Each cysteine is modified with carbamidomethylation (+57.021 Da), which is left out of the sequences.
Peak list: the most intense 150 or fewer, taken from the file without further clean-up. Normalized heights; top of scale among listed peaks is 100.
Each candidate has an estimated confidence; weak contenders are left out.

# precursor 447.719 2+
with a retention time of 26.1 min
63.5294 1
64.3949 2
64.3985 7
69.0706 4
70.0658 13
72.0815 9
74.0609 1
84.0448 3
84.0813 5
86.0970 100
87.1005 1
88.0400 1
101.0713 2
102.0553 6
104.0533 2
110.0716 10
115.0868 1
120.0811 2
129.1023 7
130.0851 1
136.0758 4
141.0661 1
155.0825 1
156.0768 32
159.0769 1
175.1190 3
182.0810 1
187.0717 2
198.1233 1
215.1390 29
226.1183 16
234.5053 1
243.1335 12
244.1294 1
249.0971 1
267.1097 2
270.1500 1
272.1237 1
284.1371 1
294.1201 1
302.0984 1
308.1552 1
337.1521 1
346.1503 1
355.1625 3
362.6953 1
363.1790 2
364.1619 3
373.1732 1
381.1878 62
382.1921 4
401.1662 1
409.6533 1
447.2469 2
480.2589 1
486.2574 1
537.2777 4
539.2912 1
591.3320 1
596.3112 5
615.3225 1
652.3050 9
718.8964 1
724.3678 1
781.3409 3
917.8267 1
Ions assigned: 156.0768 y1 +H | 284.1371 y2 +Q | 381.1878 y3 +P | 480.2589 y4 +V | 537.2777 y5 +G | 652.3050 y6 +D | 781.3409 y7 +E | 243.1335 b2 +IE | 267.1097 y2-NH3 | 363.1790 y3-H2O | 364.1619 y3-NH3 | 215.1390 a2 | 198.1233 int. PQ-CO | 226.1183 int. PQ | 272.1237 int. DGV | 302.0984 int. EDG | 401.1662 int. EDGV | 70.0658 P immonium | 72.0815 V immonium | 84.0448 E-H2O immonium | 86.0970 L/I immonium | 88.0400 D immonium | 101.0713 Q immonium | 102.0553 E immonium | 110.0716 H immonium | 87.1005 L/I immonium isotope | 382.1921 y3 isotope
Plausible peptides:
1. IEDGVPQH (very high)
Elemental formula: C38H59N11O14; Theoretical neutral mass: 893.4243 Da; Intensity explained: 82%; Neutral mass: 893.423 Da

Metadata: Derived from Homo sapiens. Sample details: material: lung tissue; clinical group: lung adenocarcinoma tumor; method: nanoLC-MS/MS, Q Exactive Plus, data-dependent, label-free. These are HCD spectra.